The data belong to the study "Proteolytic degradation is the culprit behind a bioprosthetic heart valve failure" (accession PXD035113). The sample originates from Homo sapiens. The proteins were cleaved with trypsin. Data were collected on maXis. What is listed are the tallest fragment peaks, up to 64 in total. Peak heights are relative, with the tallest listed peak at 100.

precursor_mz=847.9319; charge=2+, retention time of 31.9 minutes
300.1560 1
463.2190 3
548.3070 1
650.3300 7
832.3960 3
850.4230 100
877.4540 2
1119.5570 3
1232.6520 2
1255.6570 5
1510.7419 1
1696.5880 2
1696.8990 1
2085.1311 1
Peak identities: 650.3300 [y5] | 463.2190 [b4] | 1119.5570 [y9] | 1232.6520 [y10] | 877.4540 [y7] | 1510.7419 [y12] | 300.1560 [b3]
Rank 1: AIDYINQNLPWGYK
P(correct): 0.90
Formula: C80H115N19O22 | Monoisotopic mass: 1693.8464 Da | Peptide ends: one end was not made by the enzyme | Order not shown by the fragments: A1-I2, N6-Q7, N8-L9, P10-K14